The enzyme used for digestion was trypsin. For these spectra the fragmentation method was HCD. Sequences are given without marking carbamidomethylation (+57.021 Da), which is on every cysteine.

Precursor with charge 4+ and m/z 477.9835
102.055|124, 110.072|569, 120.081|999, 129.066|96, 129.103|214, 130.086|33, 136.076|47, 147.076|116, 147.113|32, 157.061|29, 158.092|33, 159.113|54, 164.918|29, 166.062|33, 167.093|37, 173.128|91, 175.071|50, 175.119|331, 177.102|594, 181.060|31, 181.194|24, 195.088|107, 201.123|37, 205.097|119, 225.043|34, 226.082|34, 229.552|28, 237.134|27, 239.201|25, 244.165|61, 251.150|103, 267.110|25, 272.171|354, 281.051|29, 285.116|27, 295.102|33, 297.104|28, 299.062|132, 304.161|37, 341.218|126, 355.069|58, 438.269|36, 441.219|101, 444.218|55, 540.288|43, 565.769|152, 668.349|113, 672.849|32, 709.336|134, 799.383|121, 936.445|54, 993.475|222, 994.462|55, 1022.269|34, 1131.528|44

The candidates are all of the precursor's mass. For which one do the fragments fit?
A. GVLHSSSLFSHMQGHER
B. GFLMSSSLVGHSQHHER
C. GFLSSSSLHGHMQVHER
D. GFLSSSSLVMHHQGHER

C, which is GFLSSSSLHGHMQVHER.

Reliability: confident, 99%
Labelled peaks: y_1 = 175.12; y_2 = 304.16; y_3 = 441.22; y_4 = 540.29; y_5 = 668.35; y_6 = 799.38; y_7 = 936.45; y_8 = 993.48; y_9++ = 565.77; y_11+++ = 444.22; y_12++ = 709.34; b_2 = 205.10; y_1-NH3 = 158.09; a_2 = 177.10; internal-SS-CO = 147.08; internal-SS-H2O = 157.06; internal-HG-CO = 167.09; internal-LS-CO = 173.13; internal-SS = 175.07; internal-HG = 195.09; internal-LS = 201.12; internal-VH = 237.13; internal-LH = 251.15; internal-HE = 267.11; Imm-E = 102.06; Imm-H = 110.07; Imm-F = 120.08